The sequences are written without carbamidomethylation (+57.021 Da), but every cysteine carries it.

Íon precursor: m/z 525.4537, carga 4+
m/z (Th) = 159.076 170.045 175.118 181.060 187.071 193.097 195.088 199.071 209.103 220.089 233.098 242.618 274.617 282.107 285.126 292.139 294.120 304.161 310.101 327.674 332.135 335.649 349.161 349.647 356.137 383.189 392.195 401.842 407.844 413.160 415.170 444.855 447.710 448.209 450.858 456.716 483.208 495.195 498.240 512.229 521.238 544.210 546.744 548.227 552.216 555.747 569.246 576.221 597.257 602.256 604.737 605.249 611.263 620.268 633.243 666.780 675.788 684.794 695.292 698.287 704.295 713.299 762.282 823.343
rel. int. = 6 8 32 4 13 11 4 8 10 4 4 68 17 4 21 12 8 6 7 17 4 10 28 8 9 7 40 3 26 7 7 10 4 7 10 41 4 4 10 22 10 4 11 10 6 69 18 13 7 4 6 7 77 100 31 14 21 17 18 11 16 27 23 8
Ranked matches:
  M[+15.9949]AHGYGEES[+79.9663]EEERGHER (prob. 99%)
Calculated monoisotopic mass: 2097.7848 Da
Observed mass: 2097.786 Da
Residues the ladder does not order: M1-H3, G14-H15
Peak annotations: 159.076 [internal-GE-CO] | 175.118 [y1+] | 187.071 [internal-GE] | 195.088 [internal-HG] | 209.103 [internal-AH] | 292.139 [b3-CH4SO+] | 304.161 [y2+] | 327.674 [y5++] | 349.161 [b4-CH4SO+] | 356.137 [b3+] | 383.189 [y6-H2O++] | 392.195 [y6++] | 413.160 [b4+] | 415.170 [internal-HGYG] | 447.710 [y7-H2O++] | 456.716 [y7++] | 498.240 [y4+] | 512.229 [y8-H2O++] | 521.238 [y8++] | 548.227 [a5+] | 555.747 [y9-H3PO4++] | 569.246 [b6-CH4SO+] | 576.221 [b5+] | 604.737 [y9++] | 605.249 [a6+] | 620.268 [y10-H3PO4++] | 633.243 [b6+] | 684.794 [y11-H3PO4++] | 698.287 [b7-CH4SO+] | 713.299 [y12-H3PO4++] | 762.282 [b7+] | 823.343 [y14-H3PO4++]

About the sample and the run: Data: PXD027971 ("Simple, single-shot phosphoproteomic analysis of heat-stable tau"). The study covers Macaca mulatta and Rattus norvegicus. Sample details: material: dorsolateral prefrontal cortex; time: 19.5 years of age; age group: aged, low tau phosphorylation; extract: heat-stable fraction, TiO2 phosphopeptide enrichment. The digesting enzyme was trypsin. MS used: Q Exactive.